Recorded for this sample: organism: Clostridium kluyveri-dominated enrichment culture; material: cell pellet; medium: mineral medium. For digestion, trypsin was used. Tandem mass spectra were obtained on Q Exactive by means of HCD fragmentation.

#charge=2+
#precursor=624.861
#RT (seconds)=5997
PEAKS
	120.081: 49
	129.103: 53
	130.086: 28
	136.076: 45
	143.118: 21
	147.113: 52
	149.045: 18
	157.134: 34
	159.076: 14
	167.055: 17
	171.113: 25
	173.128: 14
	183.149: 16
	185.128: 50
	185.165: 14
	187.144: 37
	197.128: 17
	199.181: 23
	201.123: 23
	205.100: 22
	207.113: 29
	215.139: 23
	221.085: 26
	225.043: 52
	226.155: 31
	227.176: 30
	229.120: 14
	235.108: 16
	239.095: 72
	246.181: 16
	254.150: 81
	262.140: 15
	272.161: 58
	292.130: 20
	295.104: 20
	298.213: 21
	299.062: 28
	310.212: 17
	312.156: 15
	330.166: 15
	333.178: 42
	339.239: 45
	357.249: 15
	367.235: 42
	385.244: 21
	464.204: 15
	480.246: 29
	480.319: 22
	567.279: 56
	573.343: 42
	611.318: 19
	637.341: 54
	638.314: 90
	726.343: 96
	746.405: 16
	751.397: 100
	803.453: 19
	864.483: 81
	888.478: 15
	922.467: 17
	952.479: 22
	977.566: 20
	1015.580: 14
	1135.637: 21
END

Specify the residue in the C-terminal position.
K, lysine.

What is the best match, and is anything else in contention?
{"LGTLLLASFGEK": "99%"}

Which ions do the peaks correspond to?
y1	147.11
y3	333.18
y4	480.25
y5	567.28
y6	638.31
y7	751.40
y8	864.48
y9	977.57
y11	1135.64
b2	171.11
b3	272.16
b4	385.24
y1-H2O	129.10
y1-NH3	130.09
b3-H2O	254.15
b4-H2O	367.24
b5-H2O	480.32
a2	143.12
a4	357.25
internal LA-CO	157.13
internal GT	159.08
internal LA	185.13
internal TL-CO	187.14
internal TL-H2O	197.13
internal LL-CO	199.18
internal SF-CO	207.11
internal TL	215.14
internal LL	227.18
internal SF	235.11
internal SFG	292.13
internal LLA	298.21
immonium F	120.08

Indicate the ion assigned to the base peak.
The signal at m/z 751.397 corresponds to y7, namely the last 7 residues (LASFGEK), charge 1+.

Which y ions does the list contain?
y1, y3, y4, y5, y6, y7, y8, y9 and y11.

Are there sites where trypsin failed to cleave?
There are none.

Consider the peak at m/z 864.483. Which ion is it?
The ion observed at m/z 864.483 is y8. It represents the last 8 residues (LLASFGEK), charge 1+.